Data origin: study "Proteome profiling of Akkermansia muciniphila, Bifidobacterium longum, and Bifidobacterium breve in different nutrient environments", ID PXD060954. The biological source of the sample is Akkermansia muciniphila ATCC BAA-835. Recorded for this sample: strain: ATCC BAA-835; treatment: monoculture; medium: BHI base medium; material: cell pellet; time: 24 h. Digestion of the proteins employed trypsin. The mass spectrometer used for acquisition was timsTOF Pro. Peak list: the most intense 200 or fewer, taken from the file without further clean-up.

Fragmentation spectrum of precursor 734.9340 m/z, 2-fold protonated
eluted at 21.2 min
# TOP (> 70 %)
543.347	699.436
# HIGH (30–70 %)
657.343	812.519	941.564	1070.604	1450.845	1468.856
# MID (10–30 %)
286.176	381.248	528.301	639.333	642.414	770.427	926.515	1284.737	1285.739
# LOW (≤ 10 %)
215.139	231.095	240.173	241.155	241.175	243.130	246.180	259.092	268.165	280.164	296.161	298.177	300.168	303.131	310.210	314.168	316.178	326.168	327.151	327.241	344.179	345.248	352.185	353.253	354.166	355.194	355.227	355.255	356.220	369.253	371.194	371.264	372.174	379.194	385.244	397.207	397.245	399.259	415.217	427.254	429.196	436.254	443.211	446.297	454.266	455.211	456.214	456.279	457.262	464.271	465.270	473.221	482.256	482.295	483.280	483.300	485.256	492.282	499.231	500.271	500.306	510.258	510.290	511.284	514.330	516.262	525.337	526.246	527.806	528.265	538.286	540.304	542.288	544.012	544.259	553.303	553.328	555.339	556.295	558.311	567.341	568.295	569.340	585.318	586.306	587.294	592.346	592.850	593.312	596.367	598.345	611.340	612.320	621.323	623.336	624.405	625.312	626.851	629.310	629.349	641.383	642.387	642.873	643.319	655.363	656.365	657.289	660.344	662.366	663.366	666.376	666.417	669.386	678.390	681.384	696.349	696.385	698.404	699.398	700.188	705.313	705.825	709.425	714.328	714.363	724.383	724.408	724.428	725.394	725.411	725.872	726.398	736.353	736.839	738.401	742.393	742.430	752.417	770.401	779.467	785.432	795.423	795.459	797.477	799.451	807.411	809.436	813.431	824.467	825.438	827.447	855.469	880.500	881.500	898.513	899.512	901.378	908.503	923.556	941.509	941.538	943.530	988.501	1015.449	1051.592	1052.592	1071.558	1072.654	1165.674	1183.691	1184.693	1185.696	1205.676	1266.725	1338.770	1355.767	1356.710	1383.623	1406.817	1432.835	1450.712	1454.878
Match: IATLEELGVPTVVK [99%]
Modifications: none
Calculated mass: 1467.8548 Da
Error: -1.0 ppm
Cleavages seen: 12 of 13
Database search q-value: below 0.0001
Protein match: Twitching motility protein (Amuc_0166, B2ULW6)
Order not fixed by the main ion series: V13-K14
Annotation: TL internal (215.139) | EE-CO internal (231.095) | y2 (246.180) | EE internal (259.092) | b3-H2O (268.165) | VPT-H2O internal (280.164) | b3 (286.176) | VPT internal (298.177) | TLE-H2O internal (326.168) | TLE internal (344.179) | y3 (345.248) | LEE-H2O internal (354.166) | GVPT internal (355.194) | a4 (371.264) | LEE internal (372.174) | b4-H2O (381.248) | VPTV internal (397.245) | b4 (399.259) | ATLE internal (415.217) | EELG internal (429.196) | y4 (446.297) | TLEE internal (473.221) | LEEL internal (485.256) | a5 (500.306) | b5-H2O (510.290) | y5-H2O (525.337) | b5 (528.301) | y5 (543.347) | y11²⁺ (592.346) | y11²⁺ M+1 (592.850) | y6-H2O (624.405) | a6 (629.349) | b6-H2O (639.333) | y6 (642.414) | y12²⁺ (642.873) | b6 (657.343) | y13-H2O²⁺ (669.386) | y13²⁺ (678.390) | y7 (699.436) | a7 (742.430) | b7-H2O (752.417) | b7 (770.427) | a8 (799.451) | b8-H2O (809.436) | y8 (812.519) | b8 (827.447) | b9-H2O (908.503) | y9-H2O (923.556) | b9 (926.515) | y9 (941.564) | y10-H2O (1052.592) | y10 (1070.604) | y11-H2O (1165.674) | y11 (1183.691) | y11 M+1 (1184.693) | b12-H2O (1205.676) | y12-H2O (1266.725) | y12 (1284.737) | y12 M+1 (1285.739) | y13 (1355.767) | precursor (1468.856)